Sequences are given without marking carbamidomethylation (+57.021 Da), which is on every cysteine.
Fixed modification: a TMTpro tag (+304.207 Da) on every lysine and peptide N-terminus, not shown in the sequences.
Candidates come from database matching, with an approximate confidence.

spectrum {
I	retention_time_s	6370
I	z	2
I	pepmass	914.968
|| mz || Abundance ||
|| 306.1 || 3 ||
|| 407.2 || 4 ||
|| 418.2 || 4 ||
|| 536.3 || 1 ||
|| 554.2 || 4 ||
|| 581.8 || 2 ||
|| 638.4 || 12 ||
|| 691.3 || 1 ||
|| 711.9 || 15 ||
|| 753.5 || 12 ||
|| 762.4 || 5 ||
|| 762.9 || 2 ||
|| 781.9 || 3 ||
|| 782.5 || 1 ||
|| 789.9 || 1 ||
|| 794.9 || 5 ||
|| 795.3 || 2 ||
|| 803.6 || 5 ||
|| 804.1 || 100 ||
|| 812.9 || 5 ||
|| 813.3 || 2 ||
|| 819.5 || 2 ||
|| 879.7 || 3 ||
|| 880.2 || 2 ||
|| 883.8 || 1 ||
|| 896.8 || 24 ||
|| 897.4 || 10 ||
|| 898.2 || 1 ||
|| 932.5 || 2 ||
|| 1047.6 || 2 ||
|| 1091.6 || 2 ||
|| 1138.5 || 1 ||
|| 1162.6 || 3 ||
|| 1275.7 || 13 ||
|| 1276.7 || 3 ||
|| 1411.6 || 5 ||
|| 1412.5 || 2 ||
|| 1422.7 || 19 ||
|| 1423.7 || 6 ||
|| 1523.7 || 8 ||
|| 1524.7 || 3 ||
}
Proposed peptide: ISGEQLDDLFTTW
Chance of being right: 99%
Not ruled out: none in contention
PTMs: only the fixed ones; Chemical formula: C77[13C]7H126N16[15N]2O27; Theoretical neutral mass: 1827.9215 Da; Cleavages seen: 8 of 12; Protein: Aminopeptidase N (KY5_5634, A0A291QGC1); Residues: 442-454; Taxon: Streptomyces formicae; Neutral mass: 1827.921 Da; Termini: one end was not made by the enzyme
Peak annotations:
1422.7	b10
1275.7	b9
897.4	y7
1523.7	b11
1423.7	b10 iso1
1411.6	y12
407.2	y3
554.2	y4
418.2	b1
1162.6	b8
306.1	y2
1276.7	b9 iso1
1524.7	b11 iso1
932.5	b6
819.5	b5
1047.6	b7
1412.5	y12 iso1
898.2	y7 iso1
536.3	y4-H2O

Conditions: The sample was prepared from Streptomyces formicae. Sample details: material: whole-cell biomass; medium: SFM agar; time: 5 days growth. The proteins had been digested by trypsin. The mass spectrometer used was Orbitrap Eclipse, with CID as the fragmentation method. Fragment tolerance: 0.5 m/z.